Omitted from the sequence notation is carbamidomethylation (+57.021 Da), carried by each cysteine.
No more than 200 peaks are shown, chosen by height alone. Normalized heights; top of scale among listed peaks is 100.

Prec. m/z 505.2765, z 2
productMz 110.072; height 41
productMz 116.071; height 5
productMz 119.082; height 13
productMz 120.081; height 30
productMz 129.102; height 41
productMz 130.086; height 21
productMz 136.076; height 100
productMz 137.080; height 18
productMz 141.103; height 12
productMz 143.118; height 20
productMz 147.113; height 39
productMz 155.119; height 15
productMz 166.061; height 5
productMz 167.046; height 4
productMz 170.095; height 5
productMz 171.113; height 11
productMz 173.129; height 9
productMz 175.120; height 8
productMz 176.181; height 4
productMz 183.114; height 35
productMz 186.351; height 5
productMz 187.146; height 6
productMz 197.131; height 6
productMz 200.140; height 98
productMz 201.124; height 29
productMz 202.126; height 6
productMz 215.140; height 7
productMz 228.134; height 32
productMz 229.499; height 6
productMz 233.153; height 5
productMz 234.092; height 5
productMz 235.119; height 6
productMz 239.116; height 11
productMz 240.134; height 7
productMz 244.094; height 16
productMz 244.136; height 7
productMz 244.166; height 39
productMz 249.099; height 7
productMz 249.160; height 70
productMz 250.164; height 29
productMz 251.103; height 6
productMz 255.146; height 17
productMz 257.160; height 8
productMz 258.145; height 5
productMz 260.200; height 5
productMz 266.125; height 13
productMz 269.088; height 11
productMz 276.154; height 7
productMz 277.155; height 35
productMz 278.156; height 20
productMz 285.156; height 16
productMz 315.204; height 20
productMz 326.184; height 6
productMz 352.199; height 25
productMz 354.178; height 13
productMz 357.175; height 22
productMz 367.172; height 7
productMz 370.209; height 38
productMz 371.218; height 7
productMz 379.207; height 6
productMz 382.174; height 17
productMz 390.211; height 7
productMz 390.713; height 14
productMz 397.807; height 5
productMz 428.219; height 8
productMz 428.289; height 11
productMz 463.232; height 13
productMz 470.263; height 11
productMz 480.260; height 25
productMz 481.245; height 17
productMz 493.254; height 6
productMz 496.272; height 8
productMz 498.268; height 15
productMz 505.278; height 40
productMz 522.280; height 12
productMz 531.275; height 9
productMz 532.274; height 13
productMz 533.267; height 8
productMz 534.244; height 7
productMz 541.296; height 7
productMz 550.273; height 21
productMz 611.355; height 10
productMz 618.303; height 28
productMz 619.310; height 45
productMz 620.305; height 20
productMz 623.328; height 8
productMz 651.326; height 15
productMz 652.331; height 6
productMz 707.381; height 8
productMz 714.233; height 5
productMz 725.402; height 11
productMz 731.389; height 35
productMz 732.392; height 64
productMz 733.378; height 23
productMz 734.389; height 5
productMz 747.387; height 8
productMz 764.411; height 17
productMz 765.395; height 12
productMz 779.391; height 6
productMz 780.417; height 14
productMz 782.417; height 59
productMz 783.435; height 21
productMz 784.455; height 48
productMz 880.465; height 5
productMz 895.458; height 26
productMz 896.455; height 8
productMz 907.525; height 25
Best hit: GGIGNIQHTL 99%
Calculated mass: 1008.5352 Da | Matched intensity: 28% | Peptide ends: one end was not made by the enzyme | Residues whose order the peaks leave open: G1-I3, T9-L10
Ion assignments: 233.153 [y_2], 370.209 [y_3], 498.268 [y_4], 611.355 [y_5], 725.402 [y_6], 782.417 [y_7], 228.134 [b_3], 285.156 [b_4], 215.140 [y_2-H2O], 352.199 [y_3-H2O], 480.260 [y_4-H2O], 481.245 [y_4-NH3], 707.381 [y_6-H2O], 764.411 [y_7-H2O], 765.395 [y_7-NH3], 382.174 [b_5-NH3], 200.140 [a_3], 257.160 [a_4], 496.272 [p-H2O++], 505.278 [p++], 367.172 [internal QHT], 379.207 [internal IQH], 493.254 [internal NIQH], 110.072 [Imm-H]

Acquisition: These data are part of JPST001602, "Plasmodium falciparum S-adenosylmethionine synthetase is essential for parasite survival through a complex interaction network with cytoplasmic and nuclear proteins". Conditions of this sample: organism: Plasmodium falciparum; strain: NF54; extract: streptavidin pull-down of biotinylated proteins; method: nanoLC-MS/MS Orbitrap Exploris 480 DDA positive mode. Protease: trypsin. Fragmentation method: HCD.